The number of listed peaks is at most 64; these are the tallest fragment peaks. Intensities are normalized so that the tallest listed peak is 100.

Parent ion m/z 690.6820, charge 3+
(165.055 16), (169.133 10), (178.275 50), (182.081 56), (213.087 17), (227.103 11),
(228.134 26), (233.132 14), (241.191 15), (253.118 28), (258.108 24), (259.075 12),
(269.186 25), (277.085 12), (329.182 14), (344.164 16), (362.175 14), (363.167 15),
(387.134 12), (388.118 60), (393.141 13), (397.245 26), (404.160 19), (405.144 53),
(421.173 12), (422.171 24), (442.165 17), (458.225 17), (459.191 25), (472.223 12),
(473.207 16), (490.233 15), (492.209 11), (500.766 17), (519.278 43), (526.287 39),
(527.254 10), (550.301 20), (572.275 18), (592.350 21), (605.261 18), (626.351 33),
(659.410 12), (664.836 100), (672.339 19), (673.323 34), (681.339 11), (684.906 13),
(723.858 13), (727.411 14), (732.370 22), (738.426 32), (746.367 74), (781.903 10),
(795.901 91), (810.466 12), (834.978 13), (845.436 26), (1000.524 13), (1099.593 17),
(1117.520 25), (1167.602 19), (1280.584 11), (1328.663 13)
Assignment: TKRPVMSEAVNDYVVQAY (90%)
Precursor error: -0.5 ppm
Share of listed intensity explained: 33%
Backbone bonds with an ion: 8 of 17
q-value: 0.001
Protein match: DNA replication licensing factor MCM7 (MCM7, P38132)
Neutral mass: 2069.024 Da
Specificity: one end was not made by the enzyme
Fragment annotation: y1 at 182.081 | y2 at 253.118 | b9 at 1000.524 | b9++ at 500.766 | b10 at 1099.593 | b10++ at 550.301 | b12 at 1328.663 | b12++ at 664.836 | b13++ at 746.367 | b14++ at 795.901 | b15++ at 845.436 | y3-H2O at 363.167 | internal NDY at 393.141 | internal VNDY at 492.209

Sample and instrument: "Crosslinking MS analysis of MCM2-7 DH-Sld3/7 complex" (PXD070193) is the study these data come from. The sample was taken from Saccharomyces cerevisiae. Recorded for this sample: run type: fraction series; material: purified MCM2-7 double hexamer-Sld3/Sld7 protein complex; treatment: BS3 crosslinking; dose: 5 mM BS3; extract: tryptic peptides, size exclusion enriched crosslinked peptides; fraction: SEC fraction 9. Protein digestion was performed with trypsin. For these measurements the instrument was Orbitrap Fusion Lumos.